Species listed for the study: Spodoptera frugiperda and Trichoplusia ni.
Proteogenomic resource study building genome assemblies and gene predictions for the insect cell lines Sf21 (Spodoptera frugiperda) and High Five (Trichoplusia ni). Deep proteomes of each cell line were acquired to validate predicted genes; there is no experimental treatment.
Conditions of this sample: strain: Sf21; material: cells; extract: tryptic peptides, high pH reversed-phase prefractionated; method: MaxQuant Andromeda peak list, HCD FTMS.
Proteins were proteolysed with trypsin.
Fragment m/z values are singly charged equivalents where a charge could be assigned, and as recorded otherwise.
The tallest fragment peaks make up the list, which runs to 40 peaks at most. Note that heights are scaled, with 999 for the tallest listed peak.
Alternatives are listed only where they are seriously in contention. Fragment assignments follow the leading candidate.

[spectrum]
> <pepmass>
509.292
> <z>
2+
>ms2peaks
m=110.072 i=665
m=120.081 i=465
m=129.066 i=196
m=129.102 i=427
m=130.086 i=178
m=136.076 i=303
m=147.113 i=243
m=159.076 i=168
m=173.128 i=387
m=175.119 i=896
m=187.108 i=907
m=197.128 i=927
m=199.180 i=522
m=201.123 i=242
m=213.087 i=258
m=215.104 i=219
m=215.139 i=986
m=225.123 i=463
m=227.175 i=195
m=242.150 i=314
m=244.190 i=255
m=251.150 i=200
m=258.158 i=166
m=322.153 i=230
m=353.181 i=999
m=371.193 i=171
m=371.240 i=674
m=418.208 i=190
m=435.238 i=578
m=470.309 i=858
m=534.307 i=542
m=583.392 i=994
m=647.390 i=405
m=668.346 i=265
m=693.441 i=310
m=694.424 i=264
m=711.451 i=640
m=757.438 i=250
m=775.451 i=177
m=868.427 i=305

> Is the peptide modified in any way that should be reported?
Yes. Present: oxidation on M7.

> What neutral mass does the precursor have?
1016.569 Da = 2 × (m/z − 1.00728).

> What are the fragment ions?
b3-H2O = 353.181; y5-CH4SO = 583.392; a2 = 215.139; y1 = 175.119; y4-CH4SO = 470.309; y3-CH4SO = 371.240; y6-CH4SO = 711.451; y3 = 435.238; y4 = 534.307; b2-H2O = 225.123; y5 = 647.390; y2 = 322.153; y3-NH3 = 418.208; y6 = 775.451; b3 = 371.193; y2-CH4SO = 258.158

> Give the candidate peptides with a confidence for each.
ELQLVIM[Oxidation]R (0.99)

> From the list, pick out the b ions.
b3.

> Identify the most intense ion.
You are looking at b3-H2O at m/z 353.181, which corresponds to the first 3 residues (ELQ), charge 1+ after loss of water.

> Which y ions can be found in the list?
y1, y2, y3, y4, y5 and y6.

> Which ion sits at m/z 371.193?
The ion observed at m/z 371.193 is b3. It represents the first 3 residues (ELQ), charge 1+.